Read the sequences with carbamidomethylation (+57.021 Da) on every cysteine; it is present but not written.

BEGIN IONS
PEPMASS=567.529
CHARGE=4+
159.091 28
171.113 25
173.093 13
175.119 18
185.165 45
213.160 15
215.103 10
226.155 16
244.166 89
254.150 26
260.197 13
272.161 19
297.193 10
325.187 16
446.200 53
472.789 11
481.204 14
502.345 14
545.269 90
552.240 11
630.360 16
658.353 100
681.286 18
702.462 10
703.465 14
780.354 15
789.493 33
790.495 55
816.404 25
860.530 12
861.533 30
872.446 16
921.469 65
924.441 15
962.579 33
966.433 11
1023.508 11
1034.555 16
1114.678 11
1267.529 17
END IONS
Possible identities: {"SRSDVLVDADWVEAHIDDPK": "90%"}
Modifications: none; Formula: C98H151N27O35; Matched intensity: 42%; Bond coverage: 7 of 19; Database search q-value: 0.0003; Source protein: Sulfurtransferase (SRIMR7_16605, A0ABY3Z0J4); Residues: 2-21; Neutral mass: 2266.087 Da; Order taken from the database: S1-D4, V7-D8, A9-W11, E13-D18, P19-K20
Marked peaks: 159.091: W immonium, 226.155: y(2)-H2O, 244.166: y(2), 446.200: b(4), 481.204: internal HIDD, 545.269: b(5), 630.360: a(6), 658.353: b(6), 872.446: b(8), 924.441: y(8), 1023.508: y(9)

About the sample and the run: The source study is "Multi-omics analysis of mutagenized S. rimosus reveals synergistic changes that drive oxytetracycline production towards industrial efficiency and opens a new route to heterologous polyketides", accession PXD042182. Sample source (organism): Streptomyces rimosus subsp. rimosus. Conditions of this sample: material: cells. Peptides were generated by digestion with trypsin. The mass spectrometer used for acquisition was Q Exactive HF. Fragment peaks have been charge-reduced to 1+ wherever their charge could be determined.